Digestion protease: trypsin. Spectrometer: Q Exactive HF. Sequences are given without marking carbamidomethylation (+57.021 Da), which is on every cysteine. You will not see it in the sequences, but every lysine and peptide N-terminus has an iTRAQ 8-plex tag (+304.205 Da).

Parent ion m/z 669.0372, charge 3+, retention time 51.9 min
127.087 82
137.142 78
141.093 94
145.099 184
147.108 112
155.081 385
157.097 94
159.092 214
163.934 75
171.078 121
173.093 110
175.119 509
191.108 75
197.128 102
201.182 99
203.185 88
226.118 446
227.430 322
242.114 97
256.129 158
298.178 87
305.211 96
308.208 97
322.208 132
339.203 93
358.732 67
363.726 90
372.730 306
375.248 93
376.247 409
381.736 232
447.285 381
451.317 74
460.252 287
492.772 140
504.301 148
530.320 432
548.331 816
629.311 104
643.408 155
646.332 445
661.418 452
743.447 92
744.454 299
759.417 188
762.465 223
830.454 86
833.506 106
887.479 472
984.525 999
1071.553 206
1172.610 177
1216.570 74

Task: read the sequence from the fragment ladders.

The precursor appears at m/z 669.0372 with charge 3+; its neutral mass is 2004.090 Da.

y ladder, read from the C-terminal end, beginning with water plus a proton (19.018):
y1 175.119: +156.101 = R
y 460.252: +285.133 = a gap that could be E + R, or V + W
y 646.332: +186.080 = W
y 759.417: +113.085 = L/I
y 830.454: +71.037 = A
y 887.479: +57.025 = G
y 984.525: +97.046 = P
y 1071.553: +87.028 = S
y 1172.610: +101.057 = T
From the final y ion to the whole peptide (MH+): 832.49 = a gap, left open

Here is the b series, read from the N-terminus and starting from a proton (1.007):
b1 376.247: +375.240 = A with the terminal +304.21
b2 447.285: +71.038 = A
b3 548.331: +101.046 = T
b4 661.418: +113.087 = L/I
b5 762.465: +101.047 = T
b6 833.506: +71.041 = A

So far the sequence reads AATLTATSPGALW<285.133>R, with masses in place of the unread parts. Read L as L or I.

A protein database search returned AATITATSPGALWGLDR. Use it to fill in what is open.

285.133: GLD, 285.132 by calculation
Whole peptide: calculated 2004.095 Da, measured 2004.090.

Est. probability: 99%
Annotated peaks: 127.087: internal PG-CO | 145.099: internal AT-CO | 155.081: internal PG | 159.092: imm. W | 173.093: internal AT | 175.119: y1 | 226.118: internal PGA | 242.114: internal SPG | 305.211: cleaved tag | 339.203: internal PGAL | 376.247: b1 | 447.285: b2 | 460.252: y4 | 492.772: y9^2+ | 530.320: b3-H2O | 548.331: b3 | 629.311: y5-NH3 | 643.408: b4-H2O | 646.332: y5 | 661.418: b4 | 744.454: b5-H2O | 759.417: y6 | 762.465: b5 | 830.454: y7 | 833.506: b6 | 887.479: y8 | 984.525: y9 | 1071.553: y10 | 1172.610: y11